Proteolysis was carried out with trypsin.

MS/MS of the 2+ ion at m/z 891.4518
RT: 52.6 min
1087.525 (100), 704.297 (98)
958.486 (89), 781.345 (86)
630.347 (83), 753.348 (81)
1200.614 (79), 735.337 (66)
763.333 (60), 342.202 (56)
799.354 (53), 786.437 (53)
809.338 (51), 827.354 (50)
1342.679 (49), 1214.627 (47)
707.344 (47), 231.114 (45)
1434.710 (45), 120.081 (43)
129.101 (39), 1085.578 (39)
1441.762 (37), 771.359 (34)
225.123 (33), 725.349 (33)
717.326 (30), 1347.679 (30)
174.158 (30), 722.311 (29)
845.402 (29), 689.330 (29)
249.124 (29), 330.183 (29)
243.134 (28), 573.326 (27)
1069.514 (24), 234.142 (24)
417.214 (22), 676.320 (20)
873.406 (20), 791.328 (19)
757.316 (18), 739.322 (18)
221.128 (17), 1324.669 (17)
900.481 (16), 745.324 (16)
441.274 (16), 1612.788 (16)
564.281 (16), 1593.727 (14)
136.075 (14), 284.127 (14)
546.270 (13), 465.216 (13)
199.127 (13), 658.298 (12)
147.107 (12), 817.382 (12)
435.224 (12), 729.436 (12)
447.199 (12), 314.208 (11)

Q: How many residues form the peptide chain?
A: Length: 17 residues.

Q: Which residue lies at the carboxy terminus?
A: Lysine, written K.

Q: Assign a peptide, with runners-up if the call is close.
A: FTVSFIEGDGVGPEISK, very strong

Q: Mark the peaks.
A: 1087.525 [y11], 958.486 [y10], 630.347 [y6], 1200.614 [y12], 786.437 [y8], 231.114 [b2-H2O], 1434.710 [y14], 120.081 [imm F], 129.101 [y1-H2O], 1347.679 [y13], 249.124 [b2], 330.183 [b3-H2O], 573.326 [y5], 1069.514 [y11-H2O], 417.214 [b4-H2O], 221.128 [a2], 564.281 [b5-H2O], 284.127 [int(GPE)], 435.224 [b4]

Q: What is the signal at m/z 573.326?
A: The ion y5 accounts for m/z 573.326: the last 5 residues (PEISK), charge 1+.

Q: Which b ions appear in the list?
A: b2 and b4.

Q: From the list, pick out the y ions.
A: y5, y6, y8, y10, y11, y12, y13 and y14.

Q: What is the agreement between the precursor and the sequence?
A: theoretical_mz=891.4514; error=+0.4 ppm.